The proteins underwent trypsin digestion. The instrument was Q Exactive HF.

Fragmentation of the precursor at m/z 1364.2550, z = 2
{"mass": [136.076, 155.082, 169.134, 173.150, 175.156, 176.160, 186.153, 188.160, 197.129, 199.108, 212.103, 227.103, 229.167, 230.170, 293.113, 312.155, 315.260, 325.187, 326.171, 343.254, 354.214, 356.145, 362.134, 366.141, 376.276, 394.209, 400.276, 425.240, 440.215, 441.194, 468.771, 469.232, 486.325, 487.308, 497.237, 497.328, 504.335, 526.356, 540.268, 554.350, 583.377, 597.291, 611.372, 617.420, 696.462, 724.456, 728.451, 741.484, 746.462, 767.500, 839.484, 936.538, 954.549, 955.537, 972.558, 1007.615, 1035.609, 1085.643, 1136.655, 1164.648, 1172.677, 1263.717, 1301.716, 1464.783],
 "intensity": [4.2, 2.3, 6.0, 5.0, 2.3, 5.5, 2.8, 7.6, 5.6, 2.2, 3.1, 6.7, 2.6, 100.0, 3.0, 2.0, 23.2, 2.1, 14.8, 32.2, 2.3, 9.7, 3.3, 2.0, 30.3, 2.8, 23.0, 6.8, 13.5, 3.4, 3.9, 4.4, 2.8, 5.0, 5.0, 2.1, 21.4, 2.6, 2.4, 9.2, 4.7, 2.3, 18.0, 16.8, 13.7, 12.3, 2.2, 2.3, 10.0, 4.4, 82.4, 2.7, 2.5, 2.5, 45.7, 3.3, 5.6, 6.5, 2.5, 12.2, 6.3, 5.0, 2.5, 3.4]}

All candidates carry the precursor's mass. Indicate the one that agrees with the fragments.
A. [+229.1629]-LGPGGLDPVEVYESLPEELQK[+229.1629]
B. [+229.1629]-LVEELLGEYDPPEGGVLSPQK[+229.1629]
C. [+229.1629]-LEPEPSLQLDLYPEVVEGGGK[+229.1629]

A ([+229.1629]-LGPGGLDPVEVYESLPEELQK[+229.1629]). Match counts for b and y ions: 20 for A, 3 for B and 2 for C.

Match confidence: confident, 99%
Labelled peaks: 230.170 -> cleaved tag | 839.484 -> b7 | 972.558 -> y6 | 343.254 -> b1 | 376.276 -> y1 | 315.260 -> a1 | 400.276 -> b2 | 504.335 -> y2 | 611.372 -> b5 | 617.420 -> y3 | 326.171 -> int. LDP | 696.462 -> a6 | 440.215 -> int. PGGLD | 724.456 -> b6 | 1164.648 -> b10 | 746.462 -> y4 | 356.145 -> int. PEE | 554.350 -> b4 | 425.240 -> int. LDPV | 227.103 -> int. PE | 1085.643 -> y7 | 1172.677 -> y8 | 169.134 -> int. PV-CO | 1035.609 -> b9 | 197.129 -> int. PV | 1263.717 -> b11 | 487.308 -> y2-NH3 | 583.377 -> a5 | 469.232 -> int. LPEE | 136.076 -> imm Y | 1464.783 -> y10 | 1007.615 -> a9 | 212.103 -> int. GPG | 293.113 -> int. YE | 486.325 -> y2-H2O | 936.538 -> b8 | 526.356 -> a4 | 954.549 -> y6-H2O | 1301.716 -> y9 | 1136.655 -> a10 | 955.537 -> y6-NH3 | 155.082 -> int. GP | 597.291 -> int. PEELQ | 199.108 -> int. PE-CO | 728.451 -> y4-H2O | 497.328 -> b3 | 325.187 -> int. PGGL | 312.155 -> int. DPV